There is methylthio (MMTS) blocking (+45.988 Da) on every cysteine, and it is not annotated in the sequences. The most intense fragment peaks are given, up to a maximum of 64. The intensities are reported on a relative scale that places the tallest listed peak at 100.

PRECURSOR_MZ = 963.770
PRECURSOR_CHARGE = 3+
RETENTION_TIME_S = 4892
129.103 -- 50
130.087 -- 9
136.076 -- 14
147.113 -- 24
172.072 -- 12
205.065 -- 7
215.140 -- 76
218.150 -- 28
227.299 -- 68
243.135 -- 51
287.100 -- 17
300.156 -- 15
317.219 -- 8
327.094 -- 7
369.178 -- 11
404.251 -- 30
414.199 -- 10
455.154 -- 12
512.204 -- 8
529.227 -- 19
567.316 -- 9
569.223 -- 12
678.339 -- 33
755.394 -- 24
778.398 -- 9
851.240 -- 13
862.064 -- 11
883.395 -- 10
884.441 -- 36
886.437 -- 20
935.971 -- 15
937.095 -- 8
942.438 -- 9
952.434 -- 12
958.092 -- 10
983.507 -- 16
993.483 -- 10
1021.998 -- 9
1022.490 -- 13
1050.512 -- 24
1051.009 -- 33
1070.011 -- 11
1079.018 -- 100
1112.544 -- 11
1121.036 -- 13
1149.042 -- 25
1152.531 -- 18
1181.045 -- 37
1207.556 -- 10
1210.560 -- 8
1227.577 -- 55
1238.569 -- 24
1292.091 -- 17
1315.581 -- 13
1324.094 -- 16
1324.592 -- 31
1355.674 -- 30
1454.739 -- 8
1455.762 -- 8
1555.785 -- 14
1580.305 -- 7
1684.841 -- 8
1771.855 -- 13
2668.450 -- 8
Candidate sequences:
* LEGNDGM[+15.9949]GGGDVSETVKDEVESTYSVAK (prob. 0.99)
Modifications: oxidation on M7 | Formula: C118H189N31O51S | Theoretical neutral mass: 2888.2869 Da | Stretches of unproven order: L1-E2, S22-T23
Interpreted peaks:
* 129.103 = y1-18
* 130.087 = y1-17
* 136.076 = immonium Y
* 147.113 = y1
* 172.072 = int. GN
* 205.065 = int. GM[+15.9949]
* 215.140 = a2
* 218.150 = y2
* 243.135 = b2
* 287.100 = int. GND
* 300.156 = b3
* 317.219 = y3
* 404.251 = y4
* 414.199 = b4
* 512.204 = b5-17
* 529.227 = b5
* 567.316 = y5
* 569.223 = b6-17
* 678.339 = y12^2+
* 755.394 = y7
* 778.398 = y14^2+
* 884.441 = y8
* 886.437 = y16^2+
* 935.971 = y17^2+
* 942.438 = p-64^3+
* 958.092 = p-17^3+
* 983.507 = y9
* 993.483 = y18^2+
* 1021.998 = y19^2+
* 1050.512 = y20^2+
* 1051.009 = y20^2+ 13C
* 1070.011 = y21-18^2+
* 1079.018 = y21^2+
* 1112.544 = y10
* 1149.042 = y23-64^2+
* 1152.531 = y22^2+
* 1181.045 = y23^2+
* 1210.560 = y11-17
* 1227.577 = y11
* 1238.569 = y24^2+
* 1292.091 = y26-64^2+
* 1315.581 = y26-17^2+
* 1324.094 = y26^2+
* 1324.592 = y26^2+ 13C
* 1355.674 = y12
* 1454.739 = y13
* 1555.785 = y14
* 1684.841 = y15
* 1771.855 = y16

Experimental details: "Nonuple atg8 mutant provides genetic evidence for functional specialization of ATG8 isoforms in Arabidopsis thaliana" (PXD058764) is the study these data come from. The sample material stems from Arabidopsis thaliana. Sample conditions: strain: Col-0; material: seedlings, 7-day-old; extract: streptavidin pull-down of biotinylated proteins, on-bead trypsin digest. Protease for the digest: trypsin. Which instrument and fragmentation? Orbitrap Exploris 480 and HCD.